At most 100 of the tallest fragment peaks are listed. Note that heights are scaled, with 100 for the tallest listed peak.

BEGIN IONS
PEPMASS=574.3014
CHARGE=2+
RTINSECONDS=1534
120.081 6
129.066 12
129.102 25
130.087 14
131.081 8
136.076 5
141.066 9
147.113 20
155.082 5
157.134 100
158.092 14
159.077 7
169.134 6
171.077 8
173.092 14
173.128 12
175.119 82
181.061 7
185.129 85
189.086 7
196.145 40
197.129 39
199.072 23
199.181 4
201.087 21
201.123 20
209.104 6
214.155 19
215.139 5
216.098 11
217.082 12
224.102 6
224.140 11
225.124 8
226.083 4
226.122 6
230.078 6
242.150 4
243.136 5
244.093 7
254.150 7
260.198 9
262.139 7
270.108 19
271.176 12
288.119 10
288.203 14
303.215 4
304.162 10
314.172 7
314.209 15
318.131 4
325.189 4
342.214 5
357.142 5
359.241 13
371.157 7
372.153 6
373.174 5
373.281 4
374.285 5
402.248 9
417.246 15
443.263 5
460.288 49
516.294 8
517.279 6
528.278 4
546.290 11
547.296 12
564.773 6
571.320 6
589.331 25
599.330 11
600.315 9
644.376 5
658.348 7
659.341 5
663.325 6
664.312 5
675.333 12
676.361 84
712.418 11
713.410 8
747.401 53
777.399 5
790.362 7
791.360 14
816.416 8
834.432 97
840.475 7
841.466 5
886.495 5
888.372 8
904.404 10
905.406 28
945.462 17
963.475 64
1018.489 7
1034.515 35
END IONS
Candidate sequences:
1. LAESASETALR: 0.99
Modified residues: none | Theoretical neutral mass: 1146.5881 Da | Explained intensity: 59% | Cleavages seen: 10 of 10 | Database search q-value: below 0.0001 | Protein match: Methyl-accepting chemotaxis protein (PMI1665, B4EYQ0) | Neutral mass: 1146.588 Da | Order taken from the database: none
Peaks accounted for: 131.081 = int. SA-CO, 141.066 = int. SA-H2O, 155.082 = int. TA-H2O, 157.134 = a2, 158.092 = y1-NH3, 159.077 = int. SA, 173.092 = int. TA, 175.119 = y1, 185.129 = b2, 189.086 = int. ES-CO, 199.072 = int. ES-H2O, 201.087 = int. AE, 217.082 = int. ES, 270.108 = int. AES-H2O, 271.176 = y2-NH3, 288.119 = int. AES, 288.203 = y2, 314.172 = b3, 318.131 = int. SET, 342.214 = y3-NH3, 359.241 = y3, 443.263 = y4-NH3, 460.288 = y4, 571.320 = y5-H2O, 589.331 = y5, 658.348 = y6-H2O, 659.341 = y6-NH3, 676.361 = y6, 747.401 = y7, 816.416 = y8-H2O, 834.432 = y8, 945.462 = y9-H2O, 963.475 = y9, 1034.515 = y10
Looks chimeric with: QLNDEELER/2 at m/z 573.28, with 242.150 = b2, 304.162 = y2, 417.246 = y3, 546.290 = y4, 675.333 = y5, 790.362 = y6, 904.404 = y7

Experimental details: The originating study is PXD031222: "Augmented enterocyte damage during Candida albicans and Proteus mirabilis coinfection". Species listed for the study: Candida albicans and Proteus mirabilis HI4320. Conditions of this sample: strain: HI4320; medium: KBM cell culture medium; treatment: none (unconditioned medium); time: 5 h. Digestion: trypsin. MS instrument: Q Exactive HF.